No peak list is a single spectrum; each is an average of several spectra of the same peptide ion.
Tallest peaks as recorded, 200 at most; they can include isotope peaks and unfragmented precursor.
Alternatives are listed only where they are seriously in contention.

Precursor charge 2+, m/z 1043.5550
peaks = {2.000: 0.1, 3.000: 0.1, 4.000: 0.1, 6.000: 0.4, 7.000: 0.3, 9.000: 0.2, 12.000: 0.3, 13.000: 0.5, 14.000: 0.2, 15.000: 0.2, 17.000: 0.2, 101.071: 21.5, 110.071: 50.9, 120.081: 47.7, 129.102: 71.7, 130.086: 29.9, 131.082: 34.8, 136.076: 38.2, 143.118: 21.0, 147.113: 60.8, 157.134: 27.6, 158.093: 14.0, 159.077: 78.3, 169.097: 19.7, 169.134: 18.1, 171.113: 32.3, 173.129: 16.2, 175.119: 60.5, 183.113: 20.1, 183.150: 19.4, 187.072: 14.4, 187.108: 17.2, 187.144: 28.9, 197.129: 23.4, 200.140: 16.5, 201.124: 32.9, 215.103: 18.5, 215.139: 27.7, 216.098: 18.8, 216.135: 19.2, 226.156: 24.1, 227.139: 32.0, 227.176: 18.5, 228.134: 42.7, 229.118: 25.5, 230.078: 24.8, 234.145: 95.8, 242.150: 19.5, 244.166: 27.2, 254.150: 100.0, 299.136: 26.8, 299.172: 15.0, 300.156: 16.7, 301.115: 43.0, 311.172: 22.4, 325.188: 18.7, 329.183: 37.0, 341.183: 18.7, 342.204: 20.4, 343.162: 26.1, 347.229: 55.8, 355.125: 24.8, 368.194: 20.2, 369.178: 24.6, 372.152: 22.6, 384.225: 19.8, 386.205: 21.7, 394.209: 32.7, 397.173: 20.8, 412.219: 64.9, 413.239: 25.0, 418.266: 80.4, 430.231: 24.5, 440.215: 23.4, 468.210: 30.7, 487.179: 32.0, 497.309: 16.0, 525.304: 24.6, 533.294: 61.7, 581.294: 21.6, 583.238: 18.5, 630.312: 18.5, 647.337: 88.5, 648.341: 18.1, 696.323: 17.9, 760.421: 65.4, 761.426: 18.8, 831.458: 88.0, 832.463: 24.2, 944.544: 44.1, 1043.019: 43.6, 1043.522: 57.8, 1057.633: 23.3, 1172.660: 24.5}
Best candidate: SALGTLNEQDLLALNN(+0.98)ALSK
Reliability: confident
Other candidates: none
Molecular formula: C89H152N24O33
Protein: Outer membrane protein TolC (tolC, P02930)
Ions assigned:
147.113	y1
234.145	y2
347.229	y3
418.266	y4
533.294	y5
647.337	y6
760.421	y7
831.458	y8
944.544	y9
1057.633	y10
1172.660	y11
159.077	b2
329.183	b4
430.231	b5
129.102	y1-H2O
130.086	y1-NH3
216.135	y2-H2O
630.312	y6-NH3
254.150	b3-H2O
311.172	b4-H2O
412.219	b5-H2O
525.304	b6-H2O
131.082	a2
244.166	a3
143.118	internal-LG-CO
171.113	internal-LG
173.129	internal-LS-CO
183.113	internal-LS-H2O
187.072	internal-N(+0.98)A
187.144	internal-TL-CO
197.129	internal-TL-H2O
200.140	internal-LN-CO
201.124	internal-LS
215.139	internal-TL
227.176	internal-LL
228.134	internal-LN
229.118	internal-DL
230.078	internal-NN(+0.98)
242.150	internal-ALG
299.172	internal-ALN
300.156	internal-N(+0.98)AL
301.115	internal-NN(+0.98)A
342.204	internal-DLL
343.162	internal-LNN(+0.98)
372.152	internal-NEQ
386.205	internal-GTLN
413.239	internal-DLLA
487.179	internal-NEQD
101.071	imm Q
648.341	y6 iso1
761.426	y7 iso1
832.463	y8 iso1

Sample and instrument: organism=Escherichia coli. Precursor fragmentation: HCD.